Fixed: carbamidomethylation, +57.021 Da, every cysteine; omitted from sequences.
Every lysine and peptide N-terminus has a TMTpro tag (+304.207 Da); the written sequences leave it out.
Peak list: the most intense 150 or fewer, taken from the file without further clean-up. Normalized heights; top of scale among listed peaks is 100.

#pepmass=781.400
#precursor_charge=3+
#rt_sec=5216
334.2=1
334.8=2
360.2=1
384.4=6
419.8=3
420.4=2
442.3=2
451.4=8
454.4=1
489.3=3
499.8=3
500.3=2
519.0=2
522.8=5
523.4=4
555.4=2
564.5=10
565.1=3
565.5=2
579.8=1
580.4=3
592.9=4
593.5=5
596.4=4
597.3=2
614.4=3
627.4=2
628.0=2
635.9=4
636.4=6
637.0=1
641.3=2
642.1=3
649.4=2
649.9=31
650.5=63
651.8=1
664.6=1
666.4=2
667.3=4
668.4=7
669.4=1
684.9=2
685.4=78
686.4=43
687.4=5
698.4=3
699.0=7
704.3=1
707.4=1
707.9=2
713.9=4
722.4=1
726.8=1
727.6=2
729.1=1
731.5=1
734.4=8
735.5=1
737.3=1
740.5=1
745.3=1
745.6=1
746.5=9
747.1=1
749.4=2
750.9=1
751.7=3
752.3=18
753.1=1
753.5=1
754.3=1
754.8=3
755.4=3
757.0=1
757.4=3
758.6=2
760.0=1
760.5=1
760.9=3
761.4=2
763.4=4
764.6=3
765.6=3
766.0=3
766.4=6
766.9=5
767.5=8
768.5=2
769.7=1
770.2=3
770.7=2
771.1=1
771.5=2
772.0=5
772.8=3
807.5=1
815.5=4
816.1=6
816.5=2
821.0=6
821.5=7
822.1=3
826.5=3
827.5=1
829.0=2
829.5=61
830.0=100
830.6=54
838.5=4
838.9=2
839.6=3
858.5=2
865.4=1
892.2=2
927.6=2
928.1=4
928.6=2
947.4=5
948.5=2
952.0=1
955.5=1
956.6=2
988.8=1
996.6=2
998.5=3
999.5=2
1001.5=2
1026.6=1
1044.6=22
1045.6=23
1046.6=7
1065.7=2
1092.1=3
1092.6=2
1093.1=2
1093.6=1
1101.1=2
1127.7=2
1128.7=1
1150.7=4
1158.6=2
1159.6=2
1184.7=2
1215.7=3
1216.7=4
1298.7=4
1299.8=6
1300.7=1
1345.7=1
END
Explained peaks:
m/z 489.3: y4
m/z 685.4: y6 +PV
m/z 947.4: y8 +YV
m/z 1044.6: y9 +P
m/z 1215.7: y11 +GN
m/z 668.4: b3 +HII
m/z 767.5: b4 +V
m/z 998.5: b6 +AC
m/z 564.5: b7(2+) +E
m/z 1298.7: b9 +GN
m/z 649.9: b9(2+)
m/z 829.5: b12(2+) +PYV
m/z 766.4: y7-H2O
m/z 669.4: b3 iso1
m/z 686.4: y6 iso1
m/z 768.5: b4 iso1
m/z 948.5: y8 iso1
Peptide: HIIVACEGNPYVPVHFDA 99%
Bond coverage: 8 of 17
From protein: Ribonuclease pancreatic (RNASE1, P61823)
Specificity: one end was not made by the enzyme
Order not shown by the fragments: H1-I3, A5-C6, G8-N9, Y11-V12, P13-V14, H15-A18

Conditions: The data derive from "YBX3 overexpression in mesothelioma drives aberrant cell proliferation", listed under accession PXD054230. This one is from Homo sapiens. The sample: material: cultured cells; extract: OOPS interface (RNA-bound proteins); mixed conditions: mesothelioma patient-derived cell lines 7T, 8T, 13T and healthy primary control cells. The digesting enzyme was trypsin. Fragmentation by CID; spectra measured on Orbitrap Fusion Lumos. Fragments were measured at unit resolution, so match them within 0.5 m/z.